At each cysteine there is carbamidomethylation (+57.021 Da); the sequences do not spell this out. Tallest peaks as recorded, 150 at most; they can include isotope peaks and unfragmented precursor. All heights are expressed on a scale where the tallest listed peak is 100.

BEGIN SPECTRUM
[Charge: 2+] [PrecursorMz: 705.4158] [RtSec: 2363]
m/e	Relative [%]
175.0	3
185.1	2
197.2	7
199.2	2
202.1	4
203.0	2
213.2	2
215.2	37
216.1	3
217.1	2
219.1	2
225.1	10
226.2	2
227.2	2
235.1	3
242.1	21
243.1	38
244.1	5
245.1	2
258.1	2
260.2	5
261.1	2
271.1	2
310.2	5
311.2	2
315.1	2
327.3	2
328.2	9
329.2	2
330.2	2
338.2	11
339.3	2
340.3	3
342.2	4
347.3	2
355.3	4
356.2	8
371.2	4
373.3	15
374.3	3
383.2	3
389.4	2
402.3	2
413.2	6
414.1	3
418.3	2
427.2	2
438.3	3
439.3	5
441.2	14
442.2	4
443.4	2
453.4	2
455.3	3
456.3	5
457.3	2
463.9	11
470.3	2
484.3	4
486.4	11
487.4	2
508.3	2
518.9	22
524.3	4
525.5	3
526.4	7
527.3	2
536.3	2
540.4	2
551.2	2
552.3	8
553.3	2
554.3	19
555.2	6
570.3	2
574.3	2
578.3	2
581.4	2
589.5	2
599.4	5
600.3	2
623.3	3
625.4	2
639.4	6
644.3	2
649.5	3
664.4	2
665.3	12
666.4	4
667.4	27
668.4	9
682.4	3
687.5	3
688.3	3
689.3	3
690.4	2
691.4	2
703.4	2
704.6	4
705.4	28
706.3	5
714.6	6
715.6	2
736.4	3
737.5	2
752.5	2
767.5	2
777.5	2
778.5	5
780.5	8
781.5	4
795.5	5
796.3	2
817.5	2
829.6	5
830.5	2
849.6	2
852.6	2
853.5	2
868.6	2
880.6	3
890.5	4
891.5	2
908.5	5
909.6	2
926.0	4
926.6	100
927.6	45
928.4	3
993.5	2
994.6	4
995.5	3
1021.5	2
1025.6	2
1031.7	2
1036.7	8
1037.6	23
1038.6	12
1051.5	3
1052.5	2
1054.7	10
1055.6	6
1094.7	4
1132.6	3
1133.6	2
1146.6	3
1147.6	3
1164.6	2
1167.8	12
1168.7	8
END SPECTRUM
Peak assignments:
260.2: y2
373.3: y3
486.4: y4
599.4: y5
714.6: y6
829.6: y7
926.6: y8
463.9: y8^2
1054.7: y9
1167.8: y10
243.1: b2
356.2: b3
484.3: b4
1037.6: b9
355.3: y3-H2O
1036.7: y9-H2O
518.9: y9-H2O^2
225.1: b2-H2O
338.2: b3-H2O
1132.6: b10-H2O
215.2: a2
328.2: a3
374.3: y3 13C
487.4: y4 13C
600.3: y5 13C
715.6: y6 13C
830.5: y7 13C
927.6: y8 13C
1038.6: b9 13C
1055.6: y9 13C
1168.7: y10 13C
Best match: EIIQPDDIILIK
Confidence: 99%
Modified residues: none
Chemical formula: C65H112N14O20
Matched intensity: 49%
Measured neutral mass: 1408.817 Da
Order taken from the database: E1-I2, I11-K12

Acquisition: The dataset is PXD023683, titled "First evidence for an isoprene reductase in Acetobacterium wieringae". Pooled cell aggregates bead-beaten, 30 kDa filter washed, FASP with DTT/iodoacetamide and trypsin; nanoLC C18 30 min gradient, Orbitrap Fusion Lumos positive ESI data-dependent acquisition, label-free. Sample conditions: organism: enrichment culture (Acetobacterium wieringae and Comamonas sp.); material: cells; medium: H2/bicarbonate minimal medium; treatment: isoprene; time: 10 days. For digestion, trypsin was used. Spectra were acquired by HCD fragmentation; the instrument was Orbitrap Fusion Lumos. Fragment masses are of low resolution, good to about 0.5 m/z.